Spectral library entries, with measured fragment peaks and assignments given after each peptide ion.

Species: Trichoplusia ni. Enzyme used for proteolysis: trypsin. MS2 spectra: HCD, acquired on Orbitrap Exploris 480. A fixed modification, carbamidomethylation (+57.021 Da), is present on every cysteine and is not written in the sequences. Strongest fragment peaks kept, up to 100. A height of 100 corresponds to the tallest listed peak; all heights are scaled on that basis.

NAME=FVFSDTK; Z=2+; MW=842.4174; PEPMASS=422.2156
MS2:
120.081(100) Imm-F
127.420(1)
129.102(10) y1-H2O+
130.086(5) y1-NH3+
136.076(2)
147.113(7) y1+
155.118(1)
156.077(2)
183.113(2)
189.086(1) int(DT-CO)
201.123(1)
207.113(2) int(FS-CO)
213.087(2)
217.082(2) int(DT)
219.149(51) a2+
230.150(5) y2-H2O+
231.133(1) y2-NH3+
235.107(3) int(FS)
247.144(8) b2+
248.160(28) y2+
248.176(2)
275.125(2)
304.114(1) int(SDT)
318.774(1)
332.124(2) int(FSD-H2O)
345.176(1) y3-H2O+
350.134(5) int(FSD)
363.187(6) y3+
432.208(2) y4-H2O+
433.170(2)
450.219(12) y4+
451.182(4) int(FSDT)
579.274(5) y5-H2O+
597.288(43) y5+
672.407(1)
696.357(9) y6+
Match probability: 99%